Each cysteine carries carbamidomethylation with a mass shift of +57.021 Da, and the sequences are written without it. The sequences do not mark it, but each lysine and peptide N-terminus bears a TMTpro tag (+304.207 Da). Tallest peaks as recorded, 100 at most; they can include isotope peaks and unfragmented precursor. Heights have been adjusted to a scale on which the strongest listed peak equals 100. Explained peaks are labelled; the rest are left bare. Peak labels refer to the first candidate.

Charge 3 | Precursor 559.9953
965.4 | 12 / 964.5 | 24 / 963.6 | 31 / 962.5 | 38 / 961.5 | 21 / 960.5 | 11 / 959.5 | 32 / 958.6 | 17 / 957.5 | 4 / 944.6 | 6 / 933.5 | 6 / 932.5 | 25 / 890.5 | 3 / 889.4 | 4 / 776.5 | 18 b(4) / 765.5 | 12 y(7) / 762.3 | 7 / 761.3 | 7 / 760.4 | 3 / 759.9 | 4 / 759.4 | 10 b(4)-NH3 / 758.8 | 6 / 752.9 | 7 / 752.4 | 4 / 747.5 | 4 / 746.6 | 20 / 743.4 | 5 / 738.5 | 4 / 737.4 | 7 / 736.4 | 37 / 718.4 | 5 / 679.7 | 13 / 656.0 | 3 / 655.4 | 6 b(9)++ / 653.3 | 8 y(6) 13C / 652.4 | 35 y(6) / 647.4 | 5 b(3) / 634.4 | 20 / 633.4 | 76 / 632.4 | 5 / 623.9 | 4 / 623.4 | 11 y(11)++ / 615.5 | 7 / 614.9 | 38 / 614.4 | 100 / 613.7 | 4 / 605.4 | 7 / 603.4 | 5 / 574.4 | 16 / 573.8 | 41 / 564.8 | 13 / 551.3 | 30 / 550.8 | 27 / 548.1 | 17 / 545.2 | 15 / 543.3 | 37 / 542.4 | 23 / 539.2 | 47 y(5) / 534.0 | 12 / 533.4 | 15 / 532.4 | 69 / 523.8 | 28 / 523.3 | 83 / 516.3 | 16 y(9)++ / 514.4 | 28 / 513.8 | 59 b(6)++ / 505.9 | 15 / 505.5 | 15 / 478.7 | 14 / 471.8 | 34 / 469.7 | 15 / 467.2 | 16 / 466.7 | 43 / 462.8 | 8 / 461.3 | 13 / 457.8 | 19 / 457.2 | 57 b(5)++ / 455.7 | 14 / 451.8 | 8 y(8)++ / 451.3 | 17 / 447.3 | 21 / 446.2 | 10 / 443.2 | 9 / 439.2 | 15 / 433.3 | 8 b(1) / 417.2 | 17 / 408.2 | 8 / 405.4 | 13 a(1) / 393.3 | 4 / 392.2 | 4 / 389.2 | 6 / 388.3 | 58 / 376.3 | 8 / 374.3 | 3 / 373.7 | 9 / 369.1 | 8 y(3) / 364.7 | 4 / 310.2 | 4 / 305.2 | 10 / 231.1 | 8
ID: QITEHLLGLGHR (prob. 0.99)
Formula: C68[13C]7H125N21[15N]2O20; Theoretical neutral mass: 1676.9647 Da; Precursor mass error: -0.4 ppm; Intensity explained: 17%; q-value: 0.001; Protein match: Ribose operon repressor (KY5_2897, A0A291Q8V4); Protein positions: 183-194; Taxon: Streptomyces formicae; Measured neutral mass: 1676.964 Da; Residues whose order the peaks leave open: I2-T3, G8-L9, G10-R12

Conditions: Sample: Streptomyces formicae. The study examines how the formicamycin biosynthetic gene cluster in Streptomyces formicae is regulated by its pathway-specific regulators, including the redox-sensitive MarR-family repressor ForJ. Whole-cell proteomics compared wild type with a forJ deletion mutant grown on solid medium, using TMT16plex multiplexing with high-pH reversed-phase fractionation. Experimental condition: material: whole-cell biomass; medium: SFM agar; time: 5 days growth. The proteins had been digested by trypsin. The instrument in this experiment was Orbitrap Eclipse; ions were fragmented by CID. MS2 resolution: low (0.5 m/z tolerance).